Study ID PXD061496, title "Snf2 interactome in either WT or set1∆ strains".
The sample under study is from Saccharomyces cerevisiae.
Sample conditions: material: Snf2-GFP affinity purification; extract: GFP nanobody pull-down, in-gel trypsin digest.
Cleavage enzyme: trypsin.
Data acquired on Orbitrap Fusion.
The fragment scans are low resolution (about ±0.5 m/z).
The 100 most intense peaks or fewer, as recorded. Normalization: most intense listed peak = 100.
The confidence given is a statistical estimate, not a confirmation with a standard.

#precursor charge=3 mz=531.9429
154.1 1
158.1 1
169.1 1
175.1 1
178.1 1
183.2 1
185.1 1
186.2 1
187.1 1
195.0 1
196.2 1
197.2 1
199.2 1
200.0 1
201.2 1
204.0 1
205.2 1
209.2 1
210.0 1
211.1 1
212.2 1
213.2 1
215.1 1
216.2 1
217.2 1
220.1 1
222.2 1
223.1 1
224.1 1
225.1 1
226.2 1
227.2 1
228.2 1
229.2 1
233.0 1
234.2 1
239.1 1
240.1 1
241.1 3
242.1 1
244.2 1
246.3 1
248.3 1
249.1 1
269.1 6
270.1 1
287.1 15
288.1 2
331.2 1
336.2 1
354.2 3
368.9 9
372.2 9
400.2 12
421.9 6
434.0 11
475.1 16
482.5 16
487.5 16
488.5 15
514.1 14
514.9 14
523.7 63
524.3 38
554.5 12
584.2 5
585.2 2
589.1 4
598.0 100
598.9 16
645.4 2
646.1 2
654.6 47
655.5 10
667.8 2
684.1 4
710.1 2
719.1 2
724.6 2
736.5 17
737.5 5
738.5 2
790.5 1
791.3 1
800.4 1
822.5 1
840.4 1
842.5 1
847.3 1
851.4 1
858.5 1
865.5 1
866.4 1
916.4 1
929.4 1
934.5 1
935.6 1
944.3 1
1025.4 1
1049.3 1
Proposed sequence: [Formyl]-EEISDQKPIEHIK, probability 85% / another sequence or form, probability 15%
Modified residues: formylation on the N-terminus
Chemical formula: C69H112N18O25
Precursor mass error: +1.4 ppm
Intensity explained: 47%
Species: Saccharomyces cerevisiae
Observed mass: 1592.807 Da
Residues whose order the peaks leave open: E1-E2, D5-K7, P8-I12
Labelled peaks:
736.5  y6
368.9  y6^2+
554.5  y9^2+ +DQK
598.0  y10^2+ +S
654.6  y11^2+ +I
287.1  b2 +[Formyl]-EE
400.2  b3 +I
724.6  b12^2+
589.1  y10-H2O^2+
645.4  y11-H2O^2+
269.1  b2-H2O
584.2  b5-H2O
372.2  a3
585.2  b5-H2O isotope
737.5  y6 isotope